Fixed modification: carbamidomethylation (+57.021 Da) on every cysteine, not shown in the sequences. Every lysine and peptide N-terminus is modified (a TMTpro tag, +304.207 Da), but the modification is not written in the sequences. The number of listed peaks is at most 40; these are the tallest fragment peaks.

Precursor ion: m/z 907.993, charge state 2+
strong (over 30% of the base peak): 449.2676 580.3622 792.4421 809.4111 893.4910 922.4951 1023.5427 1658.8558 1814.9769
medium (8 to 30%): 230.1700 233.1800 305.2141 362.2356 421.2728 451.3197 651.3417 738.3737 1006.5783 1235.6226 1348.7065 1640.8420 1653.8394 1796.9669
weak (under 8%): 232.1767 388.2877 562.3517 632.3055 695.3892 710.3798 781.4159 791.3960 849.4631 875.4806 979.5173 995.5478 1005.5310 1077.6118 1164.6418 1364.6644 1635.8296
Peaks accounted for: y1 451.3197 | y2 580.3622 | y3 695.3892 | y4 792.4421 | y5 893.4910 | y6 1006.5783 | y7 1077.6118 | y8 1164.6418 | b1 362.2356 | b2 449.2676 | b3 651.3417 | b4 738.3737 | b5 809.4111 | b6 922.4951 | b7 1023.5427 | b9 1235.6226 | b10 1364.6644 | y2-18 562.3517 | y5-18 875.4806 | y9-18 1348.7065 | b5-18 791.3960 | b7-18 1005.5310 | a2 421.2728 | a4 710.3798 | a5 781.4159 | a7 995.5478 | precursor 1814.9769 | cleaved tag 305.2141
Sequence: GSW(ox)SALTPDEK
Confidence: 90%
Formula: C68[13C]14H129N15[15N]4O26
Monoisotopic mass: 1813.9707 Da
Share of listed intensity explained: 78%
Backbone bonds with an ion: 10 of 10
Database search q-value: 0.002

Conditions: The sample was obtained from Python bivittatus. Protein cleavage by trypsin. Instrument for these spectra: Q Exactive HF-X. Processing: isotope clusters collapsed and converted to charge 1; other peaks left as measured.